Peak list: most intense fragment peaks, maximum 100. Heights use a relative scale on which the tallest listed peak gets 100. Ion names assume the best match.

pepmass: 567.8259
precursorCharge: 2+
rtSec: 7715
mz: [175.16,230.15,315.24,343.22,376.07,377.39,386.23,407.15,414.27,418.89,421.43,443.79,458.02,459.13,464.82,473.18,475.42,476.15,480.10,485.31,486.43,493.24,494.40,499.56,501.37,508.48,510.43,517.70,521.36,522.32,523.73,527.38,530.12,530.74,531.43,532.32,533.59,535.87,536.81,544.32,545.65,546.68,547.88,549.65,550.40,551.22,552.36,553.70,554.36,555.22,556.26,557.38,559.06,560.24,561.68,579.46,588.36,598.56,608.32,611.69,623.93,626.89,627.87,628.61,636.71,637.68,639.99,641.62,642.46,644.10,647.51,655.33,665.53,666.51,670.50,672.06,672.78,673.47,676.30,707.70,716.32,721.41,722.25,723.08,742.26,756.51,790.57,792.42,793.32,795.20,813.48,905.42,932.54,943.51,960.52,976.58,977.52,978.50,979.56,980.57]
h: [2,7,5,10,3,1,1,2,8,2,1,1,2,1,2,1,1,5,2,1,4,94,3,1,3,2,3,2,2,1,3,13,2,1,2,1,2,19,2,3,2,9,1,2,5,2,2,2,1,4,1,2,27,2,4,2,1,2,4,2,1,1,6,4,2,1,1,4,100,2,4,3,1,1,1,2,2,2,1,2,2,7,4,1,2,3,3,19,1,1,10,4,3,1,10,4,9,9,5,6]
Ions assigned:
175.16  y1
315.24  a1
343.22  b1
414.27  b2
493.24  y4
494.40  y4 iso1
527.38  b3
559.06  precursor-H2O 2+
608.32  y5
642.46  b4
721.41  y6
722.25  y6 iso1
756.51  b5
792.42  y7
793.32  y7 iso1
813.48  b6
932.54  a7
960.52  b7
Best match: [TMT6plex]-IAIDNGFR, very high
Mods: a TMT 6/10/11-plex tag on the N-terminus; Calculated mass: 1133.6396 Da; Precursor error: -2.1 ppm; Protein match: 3-alpha-hydroxysteroid dehydrogenase (Akr1c9, P23457); Location: 40-47; Neutral mass: 1133.637 Da

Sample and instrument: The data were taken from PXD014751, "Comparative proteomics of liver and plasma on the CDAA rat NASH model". Derived from Rattus norvegicus. Sample conditions: strain: Han Wistar (RjHan:WI); time: 12 weeks on diet; diet: CDAA and CSAA animals mixed in one TMT plex. Digestion was done with trypsin. Instrument: Orbitrap Fusion Lumos (fragmentation by CID). MS2 resolution: low (0.5 m/z tolerance).